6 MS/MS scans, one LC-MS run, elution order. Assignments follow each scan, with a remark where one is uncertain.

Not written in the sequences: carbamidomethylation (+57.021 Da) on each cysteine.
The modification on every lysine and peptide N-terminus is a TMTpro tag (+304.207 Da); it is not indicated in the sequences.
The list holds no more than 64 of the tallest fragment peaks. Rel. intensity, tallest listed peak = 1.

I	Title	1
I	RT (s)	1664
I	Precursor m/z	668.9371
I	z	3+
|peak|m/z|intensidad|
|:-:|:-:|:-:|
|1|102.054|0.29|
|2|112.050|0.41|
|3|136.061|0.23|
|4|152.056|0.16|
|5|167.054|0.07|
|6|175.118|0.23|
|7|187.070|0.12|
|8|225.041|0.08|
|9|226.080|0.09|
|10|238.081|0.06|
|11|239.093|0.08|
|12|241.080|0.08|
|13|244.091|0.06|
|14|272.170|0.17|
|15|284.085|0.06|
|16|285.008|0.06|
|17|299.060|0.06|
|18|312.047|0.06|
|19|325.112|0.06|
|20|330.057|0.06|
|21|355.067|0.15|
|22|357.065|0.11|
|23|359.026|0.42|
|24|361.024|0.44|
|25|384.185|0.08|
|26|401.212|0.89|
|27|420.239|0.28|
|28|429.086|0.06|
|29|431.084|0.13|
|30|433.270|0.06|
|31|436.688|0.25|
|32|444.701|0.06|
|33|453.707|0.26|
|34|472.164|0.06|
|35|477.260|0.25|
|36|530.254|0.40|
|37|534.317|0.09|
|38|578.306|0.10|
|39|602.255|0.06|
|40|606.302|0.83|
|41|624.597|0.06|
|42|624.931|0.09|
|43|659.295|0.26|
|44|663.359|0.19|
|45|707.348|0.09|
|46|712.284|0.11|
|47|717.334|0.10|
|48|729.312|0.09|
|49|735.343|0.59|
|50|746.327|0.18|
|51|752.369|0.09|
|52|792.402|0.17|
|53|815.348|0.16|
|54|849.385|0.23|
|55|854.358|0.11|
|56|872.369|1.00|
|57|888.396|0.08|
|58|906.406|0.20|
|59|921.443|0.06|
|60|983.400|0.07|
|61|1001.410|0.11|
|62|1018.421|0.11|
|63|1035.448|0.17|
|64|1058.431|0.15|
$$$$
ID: DGEENGEGS[+79.9663]SEEPER [very strong]
Assigned peaks: 102.054: imm. E, 175.118: y1, 187.070: int GE, 226.080: int EN-H2O, 244.091: int EN, 384.185: y3-NH3, 401.212: y3, 420.239: b1, 436.688: y8-H3PO4²⁺, 477.260: b2, 530.254: y4, 578.306: a3, 606.302: b3, 659.295: y5, 707.348: a4, 717.334: b4-H2O, 735.343: b4, 746.327: y6, 815.348: y7-H3PO4, 849.385: b5, 872.369: y8-H3PO4, 888.396: b6-H2O, 906.406: b6, 1001.410: y9-H3PO4, 1018.421: b7-NH3, 1035.448: b7, 1058.431: y10-H3PO4

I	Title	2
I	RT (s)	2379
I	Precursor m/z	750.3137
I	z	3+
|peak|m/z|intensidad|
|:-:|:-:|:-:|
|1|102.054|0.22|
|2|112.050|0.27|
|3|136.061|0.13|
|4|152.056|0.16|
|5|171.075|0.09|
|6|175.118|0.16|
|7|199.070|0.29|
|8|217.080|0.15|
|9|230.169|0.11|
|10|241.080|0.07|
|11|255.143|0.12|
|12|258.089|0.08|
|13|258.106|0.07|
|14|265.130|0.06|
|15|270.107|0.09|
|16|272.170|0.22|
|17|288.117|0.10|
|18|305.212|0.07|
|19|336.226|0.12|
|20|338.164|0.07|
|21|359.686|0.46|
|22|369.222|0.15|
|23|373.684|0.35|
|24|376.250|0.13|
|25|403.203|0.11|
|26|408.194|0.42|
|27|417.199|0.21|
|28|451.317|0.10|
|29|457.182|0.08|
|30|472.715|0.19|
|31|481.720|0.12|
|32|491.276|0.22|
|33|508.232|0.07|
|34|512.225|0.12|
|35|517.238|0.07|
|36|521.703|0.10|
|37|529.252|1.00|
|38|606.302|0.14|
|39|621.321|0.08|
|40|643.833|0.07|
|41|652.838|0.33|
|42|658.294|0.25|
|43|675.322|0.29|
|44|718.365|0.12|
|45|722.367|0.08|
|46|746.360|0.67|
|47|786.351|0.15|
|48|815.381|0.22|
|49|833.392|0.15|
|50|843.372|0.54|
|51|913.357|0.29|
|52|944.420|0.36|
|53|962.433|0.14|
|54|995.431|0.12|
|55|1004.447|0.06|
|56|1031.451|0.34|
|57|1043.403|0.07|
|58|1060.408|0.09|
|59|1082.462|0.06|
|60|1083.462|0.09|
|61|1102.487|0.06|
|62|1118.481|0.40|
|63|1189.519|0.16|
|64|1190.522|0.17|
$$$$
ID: ADDS[+79.9663]ASEASSTGQEPCPR [very strong]
Assigned peaks: 102.054: imm. E, 175.118: y1, 199.070: int SE-H2O, 217.080: int SE, 255.143: y2-NH3, 258.089: int PC, 258.106: int QE, 265.130: y4²⁺, 270.107: int ASE-H2O, 272.170: y2, 288.117: int ASE, 305.212: whole tag, 376.250: b1, 472.715: y8²⁺, 491.276: b2, 512.225: y4-NH3, 529.252: y4, 606.302: b3, 658.294: y5, 675.322: b4-H3PO4, 746.360: b5-H3PO4, 786.351: y6, 833.392: b6-H3PO4, 843.372: y7, 913.357: b6-H2O, 944.420: y8, 962.433: b7-H3PO4, 1031.451: y9, 1060.408: b7, 1118.481: y10, 1189.519: y11, 1190.522: y11 M+1

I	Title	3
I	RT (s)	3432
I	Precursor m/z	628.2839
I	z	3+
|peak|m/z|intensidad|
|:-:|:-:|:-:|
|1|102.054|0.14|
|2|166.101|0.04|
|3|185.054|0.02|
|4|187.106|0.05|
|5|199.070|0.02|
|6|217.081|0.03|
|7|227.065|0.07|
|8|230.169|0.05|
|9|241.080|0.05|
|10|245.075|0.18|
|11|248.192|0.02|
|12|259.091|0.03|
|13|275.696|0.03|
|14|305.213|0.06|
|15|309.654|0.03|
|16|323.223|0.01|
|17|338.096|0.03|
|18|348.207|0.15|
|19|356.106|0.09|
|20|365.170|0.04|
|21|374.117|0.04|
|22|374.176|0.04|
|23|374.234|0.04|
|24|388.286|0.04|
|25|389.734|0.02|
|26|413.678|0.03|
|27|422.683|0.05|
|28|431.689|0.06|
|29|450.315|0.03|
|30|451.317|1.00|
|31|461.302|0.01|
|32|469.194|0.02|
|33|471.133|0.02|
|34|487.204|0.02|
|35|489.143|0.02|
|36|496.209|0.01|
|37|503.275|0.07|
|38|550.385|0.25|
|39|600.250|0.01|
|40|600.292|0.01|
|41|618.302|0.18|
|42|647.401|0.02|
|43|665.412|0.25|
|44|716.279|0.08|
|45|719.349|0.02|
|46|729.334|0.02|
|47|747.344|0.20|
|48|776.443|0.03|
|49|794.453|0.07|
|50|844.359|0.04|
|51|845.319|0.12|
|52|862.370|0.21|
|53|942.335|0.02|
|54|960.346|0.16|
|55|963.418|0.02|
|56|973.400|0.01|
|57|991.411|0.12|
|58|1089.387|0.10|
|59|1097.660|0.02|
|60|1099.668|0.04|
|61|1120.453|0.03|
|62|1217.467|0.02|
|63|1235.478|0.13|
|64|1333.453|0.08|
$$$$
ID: S[+79.9663]EDEDEEDVK [very strong]
Assigned peaks: 102.054: imm. E, 217.081: int ED-CO, 227.065: int ED-H2O, 241.080: int EE-H2O, 245.075: int ED, 259.091: int EE, 275.696: y2²⁺, 305.213: whole tag, 356.106: int EDE-H2O, 374.117: int EDE, 451.317: y1, 489.143: int EDED, 503.275: b2-H3PO4, 550.385: y2, 618.302: b3-H3PO4, 647.401: y3-H2O, 665.412: y3, 716.279: b3, 747.344: b4-H3PO4, 776.443: y4-H2O, 794.453: y4, 845.319: b4, 862.370: b5-H3PO4, 942.335: b5-H2O, 960.346: b5, 991.411: b6-H3PO4, 1089.387: b6, 1120.453: b7-H3PO4, 1235.478: b8-H3PO4, 1333.453: b8

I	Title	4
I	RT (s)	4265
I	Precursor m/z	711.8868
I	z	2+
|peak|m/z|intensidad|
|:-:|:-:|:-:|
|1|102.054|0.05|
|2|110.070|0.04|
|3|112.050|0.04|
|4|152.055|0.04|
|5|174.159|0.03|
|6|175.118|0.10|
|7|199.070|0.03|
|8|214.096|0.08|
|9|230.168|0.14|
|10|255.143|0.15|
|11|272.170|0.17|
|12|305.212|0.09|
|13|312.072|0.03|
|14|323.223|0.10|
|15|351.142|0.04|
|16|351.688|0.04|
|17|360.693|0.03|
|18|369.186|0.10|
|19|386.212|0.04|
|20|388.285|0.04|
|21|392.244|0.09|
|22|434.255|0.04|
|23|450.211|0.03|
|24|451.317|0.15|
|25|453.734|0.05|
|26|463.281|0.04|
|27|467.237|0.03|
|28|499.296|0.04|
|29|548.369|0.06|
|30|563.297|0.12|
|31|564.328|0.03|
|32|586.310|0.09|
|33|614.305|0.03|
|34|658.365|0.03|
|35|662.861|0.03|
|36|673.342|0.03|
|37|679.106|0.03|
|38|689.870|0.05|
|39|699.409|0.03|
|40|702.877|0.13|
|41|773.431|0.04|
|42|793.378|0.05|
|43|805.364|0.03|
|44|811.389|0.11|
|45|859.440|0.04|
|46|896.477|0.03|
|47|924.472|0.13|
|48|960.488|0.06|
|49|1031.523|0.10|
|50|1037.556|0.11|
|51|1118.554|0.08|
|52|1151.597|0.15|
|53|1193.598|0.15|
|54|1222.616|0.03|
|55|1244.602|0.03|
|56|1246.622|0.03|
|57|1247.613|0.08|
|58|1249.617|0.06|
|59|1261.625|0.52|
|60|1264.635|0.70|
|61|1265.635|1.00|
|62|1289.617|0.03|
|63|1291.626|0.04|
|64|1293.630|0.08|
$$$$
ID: no confident match

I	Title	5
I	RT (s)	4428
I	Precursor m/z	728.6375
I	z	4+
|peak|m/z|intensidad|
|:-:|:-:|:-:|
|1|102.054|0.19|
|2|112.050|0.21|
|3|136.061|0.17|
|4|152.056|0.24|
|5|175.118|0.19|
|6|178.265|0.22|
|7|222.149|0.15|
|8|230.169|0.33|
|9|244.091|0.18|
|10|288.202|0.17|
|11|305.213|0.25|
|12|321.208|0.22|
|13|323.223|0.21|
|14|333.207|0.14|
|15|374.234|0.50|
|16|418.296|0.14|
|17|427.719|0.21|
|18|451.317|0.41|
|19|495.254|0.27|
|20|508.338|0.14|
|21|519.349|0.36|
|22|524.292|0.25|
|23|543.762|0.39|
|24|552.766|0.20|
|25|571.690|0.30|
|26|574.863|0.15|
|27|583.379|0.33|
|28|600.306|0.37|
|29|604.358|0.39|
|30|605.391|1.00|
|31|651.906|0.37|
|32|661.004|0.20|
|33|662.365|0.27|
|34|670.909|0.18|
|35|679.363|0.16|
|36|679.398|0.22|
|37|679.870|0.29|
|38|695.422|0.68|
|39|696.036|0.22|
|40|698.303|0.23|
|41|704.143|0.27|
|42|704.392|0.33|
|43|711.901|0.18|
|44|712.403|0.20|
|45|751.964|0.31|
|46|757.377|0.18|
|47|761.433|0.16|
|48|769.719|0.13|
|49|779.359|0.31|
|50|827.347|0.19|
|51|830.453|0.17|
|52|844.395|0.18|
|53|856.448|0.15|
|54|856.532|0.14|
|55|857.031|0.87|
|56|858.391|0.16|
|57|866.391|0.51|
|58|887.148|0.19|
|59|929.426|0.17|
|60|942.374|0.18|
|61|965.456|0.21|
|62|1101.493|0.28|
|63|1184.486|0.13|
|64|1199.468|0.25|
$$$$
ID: S[+79.9663]PEEDQEPIISHQKPGK [very strong]
Assigned peaks: 102.054: imm. E, 244.091: int DQ, 305.213: whole tag, 451.317: y1, 508.338: y2, 519.349: y4²⁺, 571.690: y10³⁺, 574.863: y5-NH3²⁺, 583.379: y5²⁺, 605.391: y3, 651.906: y6²⁺, 695.422: y7²⁺, 698.303: b3, 704.143: precursor-H3PO4⁴⁺, 704.392: precursor-H3PO4⁴⁺ M+1, 751.964: y8²⁺, 769.719: b14³⁺, 827.347: b4, 844.395: b5-H3PO4, 857.031: y10²⁺, 942.374: b5, 1101.493: b7-H3PO4, 1199.468: b7

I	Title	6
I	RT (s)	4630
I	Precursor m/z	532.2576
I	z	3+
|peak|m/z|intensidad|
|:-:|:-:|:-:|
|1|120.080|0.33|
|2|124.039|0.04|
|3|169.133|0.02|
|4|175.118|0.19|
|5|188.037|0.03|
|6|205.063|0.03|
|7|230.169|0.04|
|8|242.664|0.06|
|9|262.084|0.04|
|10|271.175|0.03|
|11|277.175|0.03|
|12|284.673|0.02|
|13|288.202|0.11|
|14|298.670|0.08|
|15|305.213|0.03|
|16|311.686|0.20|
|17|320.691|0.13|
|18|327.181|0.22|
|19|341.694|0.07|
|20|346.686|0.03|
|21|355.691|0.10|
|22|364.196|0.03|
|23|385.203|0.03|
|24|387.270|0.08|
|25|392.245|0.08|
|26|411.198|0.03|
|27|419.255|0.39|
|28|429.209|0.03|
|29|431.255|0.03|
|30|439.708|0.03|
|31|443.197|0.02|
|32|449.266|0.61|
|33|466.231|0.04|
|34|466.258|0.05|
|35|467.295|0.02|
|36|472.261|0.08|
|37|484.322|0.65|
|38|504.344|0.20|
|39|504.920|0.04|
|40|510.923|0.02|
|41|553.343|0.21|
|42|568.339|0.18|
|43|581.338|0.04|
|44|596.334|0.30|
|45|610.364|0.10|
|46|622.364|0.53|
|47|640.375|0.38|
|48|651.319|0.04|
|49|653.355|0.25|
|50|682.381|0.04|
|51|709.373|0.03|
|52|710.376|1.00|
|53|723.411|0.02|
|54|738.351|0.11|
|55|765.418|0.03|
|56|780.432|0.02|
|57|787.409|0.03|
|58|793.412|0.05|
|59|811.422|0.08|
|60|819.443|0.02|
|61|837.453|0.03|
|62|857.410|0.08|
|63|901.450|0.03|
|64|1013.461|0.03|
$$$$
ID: SGFGGM[+15.9949]SS[+79.9663]PVIR [very strong]
Assigned peaks: 120.080: imm. F, 175.118: y1, 205.063: int GM[+15.9949], 242.664: y4²⁺, 262.084: int GGM[+15.9949], 271.175: y2-NH3, 277.175: y5-H3PO4²⁺, 288.202: y2, 305.213: whole tag, 320.691: y6-H3PO4²⁺, 387.270: y3, 392.245: b1, 411.198: y7-CH4SO²⁺, 431.255: b2-H2O, 443.197: y7²⁺, 449.266: b2, 467.295: y4-NH3, 484.322: y4, 510.923: precursor-CH4SO³⁺, 553.343: y5-H3PO4, 568.339: a3, 596.334: b3, 640.375: y6-H3PO4, 651.319: y5, 653.355: b4, 682.381: a5, 710.376: b5, 738.351: y6, 787.409: y7-H3PO4, 793.412: b6-CH4SO, 857.410: b6, 901.450: y9-H3PO4, 1013.461: b8-H3PO4

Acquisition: Experimental condition: fraction: 1. The digest was prepared with trypsin. Ions fragmented via HCD.